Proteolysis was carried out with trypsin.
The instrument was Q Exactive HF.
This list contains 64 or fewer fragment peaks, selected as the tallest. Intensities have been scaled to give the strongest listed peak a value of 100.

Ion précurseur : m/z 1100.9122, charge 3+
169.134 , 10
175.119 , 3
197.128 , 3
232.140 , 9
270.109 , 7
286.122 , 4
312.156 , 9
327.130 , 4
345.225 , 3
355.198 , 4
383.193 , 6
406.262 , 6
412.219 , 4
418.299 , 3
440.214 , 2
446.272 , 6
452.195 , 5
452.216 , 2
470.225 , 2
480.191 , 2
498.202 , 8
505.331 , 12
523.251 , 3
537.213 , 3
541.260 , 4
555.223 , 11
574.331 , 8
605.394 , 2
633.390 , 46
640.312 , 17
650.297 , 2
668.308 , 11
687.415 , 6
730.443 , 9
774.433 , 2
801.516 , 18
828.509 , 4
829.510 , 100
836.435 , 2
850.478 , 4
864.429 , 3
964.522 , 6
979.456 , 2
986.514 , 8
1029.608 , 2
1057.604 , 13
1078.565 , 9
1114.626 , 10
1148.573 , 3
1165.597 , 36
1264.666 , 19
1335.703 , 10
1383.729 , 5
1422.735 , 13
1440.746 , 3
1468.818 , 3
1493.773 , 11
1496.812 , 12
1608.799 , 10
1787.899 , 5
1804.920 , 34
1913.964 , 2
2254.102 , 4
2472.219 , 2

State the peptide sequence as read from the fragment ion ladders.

The neutral mass calculated from the precursor m/z 1100.9122 and charge 3+ is 3299.715 Da.

y series read C-terminus first; origin at water plus a proton (19.018):
y1 175.119: +156.101 = R
y2 232.140: +57.021 = G
y3 345.225: +113.085 = L/I
y4 446.272: +101.047 = T
y5 574.331: +128.059 = Q
y6 687.415: +113.084 = L/I
y7 850.478: +163.063 = Y
y8 964.522: +114.044 = N
y9 1078.565: +114.043 = N
y10 1165.597: +87.032 = S
y11 1264.666: +99.069 = V
y12 1335.703: +71.037 = A
y13 1422.735: +87.032 = S
y14 1493.773: +71.038 = A
y15 1608.799: +115.026 = D
y17 1804.920: +196.121 = perhaps P + V (order unknown)
y ion 2472.219: +667.299 = a stretch that the mass alone does not identify
Between the last y ion and the whole peptide (MH+): 828.50 = a stretch that the mass alone does not identify

b ions: N-terminus first, starting mass one proton (1.007):
b1 406.262: +405.255 = T with the terminal +304.21
b2 505.331: +99.069 = V
b3 633.390: +128.059 = Q
b4 730.443: +97.053 = P
b5 829.510: +99.067 = V
b7 1057.604: +228.094 = perhaps D + L/I, or E + V, or M + P, or N + N (order unknown)
b8 1114.626: +57.022 = G
b ion 1383.729: +269.103 = a stretch that the mass alone does not identify
b ion 1496.812: +113.083 = L/I

Together the steps give [+304.2071]-TVQPV[gap 228.094]G[gap 269.103]L[gap 196.121]DASAVSNNYLQTLGR, with each open stretch written as its mass. Leu and Ile weigh the same, so both are written L.

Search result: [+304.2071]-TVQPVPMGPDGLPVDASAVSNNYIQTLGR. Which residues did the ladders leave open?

228.094 Da is PM, whose residues add up to 228.093.
269.103 Da is PDG, whose residues add up to 269.101.
196.121 Da is PV, whose residues add up to 196.121.
Calculated mass 3299.714 Da; observed 3299.715 Da.

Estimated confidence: almost certain, 99%
Marked peaks:
169.13  internal-PV-CO
175.12  y1
197.13  internal-PV
232.14  y2
270.11  internal-GPD
286.12  internal-PMG
312.16  internal-PVD
327.13  internal-GPDG
345.23  y3
383.19  internal-PDGL
406.26  b1
446.27  y4
470.23  internal-PVDAS
498.20  internal-PMGPD
505.33  b2
541.26  internal-PVDASA
555.22  internal-PMGPDG
574.33  y5
605.39  a3
633.39  b3
687.42  y6
730.44  b4
801.52  a5
829.51  b5
850.48  y7
964.52  y8
1029.61  a7
1057.60  b7
1078.57  y9
1114.63  b8
1148.57  y10-NH3
1165.60  y10
1264.67  y11
1335.70  y12
1383.73  b11
1422.74  y13
1468.82  a12
1493.77  y14
1496.81  b12
1608.80  y15
1787.90  y17-NH3
1804.92  y17
2472.22  y24